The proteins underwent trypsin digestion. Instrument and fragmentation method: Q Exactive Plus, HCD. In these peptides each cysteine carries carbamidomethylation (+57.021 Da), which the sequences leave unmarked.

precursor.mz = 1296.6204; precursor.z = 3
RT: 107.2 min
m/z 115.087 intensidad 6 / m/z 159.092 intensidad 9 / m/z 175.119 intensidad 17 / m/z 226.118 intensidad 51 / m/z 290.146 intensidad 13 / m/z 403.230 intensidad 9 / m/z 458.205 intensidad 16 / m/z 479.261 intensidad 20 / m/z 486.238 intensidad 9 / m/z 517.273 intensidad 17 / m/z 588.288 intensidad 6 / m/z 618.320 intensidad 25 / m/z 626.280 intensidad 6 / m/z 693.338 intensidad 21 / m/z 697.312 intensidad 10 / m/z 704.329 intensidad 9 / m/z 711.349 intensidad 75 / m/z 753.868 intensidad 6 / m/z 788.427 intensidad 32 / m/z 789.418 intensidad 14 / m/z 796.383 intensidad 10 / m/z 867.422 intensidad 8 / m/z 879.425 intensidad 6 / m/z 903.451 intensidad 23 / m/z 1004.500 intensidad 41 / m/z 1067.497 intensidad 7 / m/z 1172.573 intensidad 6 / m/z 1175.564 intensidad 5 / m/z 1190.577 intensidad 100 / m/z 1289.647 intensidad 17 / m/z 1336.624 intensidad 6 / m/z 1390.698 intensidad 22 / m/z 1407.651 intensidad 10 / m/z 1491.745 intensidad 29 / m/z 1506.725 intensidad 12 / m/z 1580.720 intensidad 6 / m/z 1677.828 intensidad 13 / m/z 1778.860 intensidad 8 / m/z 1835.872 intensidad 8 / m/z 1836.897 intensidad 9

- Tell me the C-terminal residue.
  The residue is arginine (R).

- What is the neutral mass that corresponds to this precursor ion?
  Evaluating 3 × (m/z − 1.00728) gives 3886.839 Da.

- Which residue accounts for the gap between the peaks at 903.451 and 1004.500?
  The residue mass of threonine (T) is 101.048, which matches the gap of 101.049.

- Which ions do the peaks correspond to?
  y10 (1190.58) | b7 (711.35) | internal PQ (226.12) | y9 (1004.50) | y7 (788.43) | y13 (1491.75) | y5 (618.32) | y8 (903.45) | y12 (1390.70) | b7-H2O (693.34) | internal PQPGV (479.26) | y4 (517.27) | y11 (1289.65) | y1 (175.12) | b4 (458.21) | y14 (1677.83) | y2 (290.15) | b16 (1506.73) | b15 (1407.65) | y3 (403.23) | Imm-W (159.09) | y16 (1835.87) | y15 (1778.86) | y10-H2O (1172.57) | b14 (1336.62)

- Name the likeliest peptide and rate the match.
  MTPQPGVPAEEAGAAVAAESSTGTWTTVWTDGLTNLDR
Posterior probability: 99%
Also possible: -